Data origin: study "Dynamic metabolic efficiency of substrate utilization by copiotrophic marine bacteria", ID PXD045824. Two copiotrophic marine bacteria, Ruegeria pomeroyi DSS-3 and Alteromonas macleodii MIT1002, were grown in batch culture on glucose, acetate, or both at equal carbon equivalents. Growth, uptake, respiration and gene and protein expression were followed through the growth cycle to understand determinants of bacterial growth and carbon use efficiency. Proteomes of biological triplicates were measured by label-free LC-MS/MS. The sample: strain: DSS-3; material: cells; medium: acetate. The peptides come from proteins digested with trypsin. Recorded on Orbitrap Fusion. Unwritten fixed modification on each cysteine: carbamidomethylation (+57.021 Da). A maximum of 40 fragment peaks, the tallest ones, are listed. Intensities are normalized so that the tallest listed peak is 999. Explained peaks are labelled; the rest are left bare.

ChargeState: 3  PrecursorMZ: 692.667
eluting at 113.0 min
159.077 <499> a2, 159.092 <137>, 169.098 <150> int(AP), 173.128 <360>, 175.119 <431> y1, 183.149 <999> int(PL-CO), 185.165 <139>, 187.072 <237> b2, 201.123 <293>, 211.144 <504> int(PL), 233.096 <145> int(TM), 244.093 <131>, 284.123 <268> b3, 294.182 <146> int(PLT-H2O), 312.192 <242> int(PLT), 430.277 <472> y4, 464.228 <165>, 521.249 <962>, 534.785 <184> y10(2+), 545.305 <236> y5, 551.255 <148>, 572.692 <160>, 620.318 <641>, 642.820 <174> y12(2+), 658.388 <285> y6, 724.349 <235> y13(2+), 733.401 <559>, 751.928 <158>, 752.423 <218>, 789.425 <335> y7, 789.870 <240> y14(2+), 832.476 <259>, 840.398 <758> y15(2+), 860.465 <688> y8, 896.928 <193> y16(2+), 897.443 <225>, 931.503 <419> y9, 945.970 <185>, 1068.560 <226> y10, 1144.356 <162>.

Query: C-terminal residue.
That is arginine (R).

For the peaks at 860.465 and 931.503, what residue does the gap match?
Measured gap 71.038 versus residue mass 71.037: a match to alanine (A).

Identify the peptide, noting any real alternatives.
DAPLTMYTDHAAMLDALAR
Reliability: 99%
Other contenders: none in contention

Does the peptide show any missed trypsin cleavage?
There are none.

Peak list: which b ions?
b2 and b3.